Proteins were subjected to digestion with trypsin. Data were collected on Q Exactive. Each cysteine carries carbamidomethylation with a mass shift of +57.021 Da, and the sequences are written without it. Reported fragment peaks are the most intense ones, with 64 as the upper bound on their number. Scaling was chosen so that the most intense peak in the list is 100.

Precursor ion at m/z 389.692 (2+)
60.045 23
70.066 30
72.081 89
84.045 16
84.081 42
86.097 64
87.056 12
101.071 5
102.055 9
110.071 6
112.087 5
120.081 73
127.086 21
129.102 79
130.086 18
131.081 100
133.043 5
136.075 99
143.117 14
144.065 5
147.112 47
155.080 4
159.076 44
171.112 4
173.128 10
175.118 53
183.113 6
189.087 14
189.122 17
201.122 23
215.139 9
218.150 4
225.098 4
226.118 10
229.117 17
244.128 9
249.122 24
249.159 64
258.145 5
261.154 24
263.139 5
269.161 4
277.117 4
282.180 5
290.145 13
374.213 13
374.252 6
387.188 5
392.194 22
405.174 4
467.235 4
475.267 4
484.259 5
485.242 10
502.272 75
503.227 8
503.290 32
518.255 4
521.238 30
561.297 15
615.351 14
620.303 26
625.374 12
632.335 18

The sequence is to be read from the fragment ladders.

Precursor record: m/z 389.692 | charge 2+ | neutral mass 777.369 Da.

Reading the y ions from the C-terminus, with water plus a proton (19.018) as the start:
y1 147.112: +128.094 = K
y2 261.154: +114.042 = N
y3 392.194: +131.040 = M
y4 521.238: +129.044 = E
y5 620.303: +99.065 = V
From the last y ion up to MH+: 158.07 = a gap, perhaps A + S, or G + T

b ladder as read from the N-terminus, with a proton (1.007) as the base:
b2 159.076: +158.069 = a gap, perhaps A + S, or G + T
b3 258.145: +99.069 = V
b4 387.188: +129.043 = E
Beyond the last b ion, up to the whole peptide (MH+, less water): 373.18 = a gap that this step does not resolve

Result: {158.069}VEMNK, incomplete where a mass is shown.

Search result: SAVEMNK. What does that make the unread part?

Gap 158.069 -> SA (158.069)
Peptide mass: 777.369 Da (calculated).

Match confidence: 0.99
Interpreted peaks:
- a1+, 60.045
- immonium V, 72.081
- immonium E-H2O, 84.045
- immonium K-NH3, 84.081
- immonium N, 87.056
- immonium E, 102.055
- y1-H2O+, 129.102
- y1-NH3+, 130.086
- a2+, 131.081
- y1+, 147.112
- b2+, 159.076
- y2-NH3+, 244.128
- b3+, 258.145
- y2+, 261.154
- b4+, 387.188
- y3+, 392.194
- y4-H2O+, 503.227
- y4+, 521.238
- y5+, 620.303